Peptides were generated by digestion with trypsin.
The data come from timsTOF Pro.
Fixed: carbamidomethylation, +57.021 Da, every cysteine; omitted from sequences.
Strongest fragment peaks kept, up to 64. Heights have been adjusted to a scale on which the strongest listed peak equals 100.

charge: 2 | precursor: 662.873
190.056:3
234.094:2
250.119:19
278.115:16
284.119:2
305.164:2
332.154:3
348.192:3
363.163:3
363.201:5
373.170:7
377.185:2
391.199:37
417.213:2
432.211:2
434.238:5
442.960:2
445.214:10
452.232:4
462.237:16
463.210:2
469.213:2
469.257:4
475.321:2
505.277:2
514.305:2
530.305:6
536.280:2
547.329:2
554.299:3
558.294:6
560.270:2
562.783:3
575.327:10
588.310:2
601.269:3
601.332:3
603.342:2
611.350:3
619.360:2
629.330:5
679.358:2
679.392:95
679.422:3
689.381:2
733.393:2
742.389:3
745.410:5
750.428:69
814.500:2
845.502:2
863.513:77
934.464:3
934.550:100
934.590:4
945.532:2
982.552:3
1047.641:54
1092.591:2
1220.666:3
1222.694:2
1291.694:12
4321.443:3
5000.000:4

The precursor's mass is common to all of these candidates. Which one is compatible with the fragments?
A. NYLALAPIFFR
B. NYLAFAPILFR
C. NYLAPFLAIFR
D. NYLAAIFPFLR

A.

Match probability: 0.99
Fragment ions:
* 250.119 = a2
* 278.115 = b2
* 305.164 = y2-17
* 348.192 = int YLA
* 363.201 = a3
* 391.199 = b3
* 434.238 = a4
* 445.214 = b4-17
* 452.232 = y3-17
* 462.237 = b4
* 469.257 = y3
* 547.329 = a5
* 558.294 = b5-17
* 575.327 = b5
* 629.330 = b6-17
* 679.392 = y5
* 733.393 = y6-17
* 750.428 = y6
* 863.513 = y7
* 934.550 = y8
* 1047.641 = y9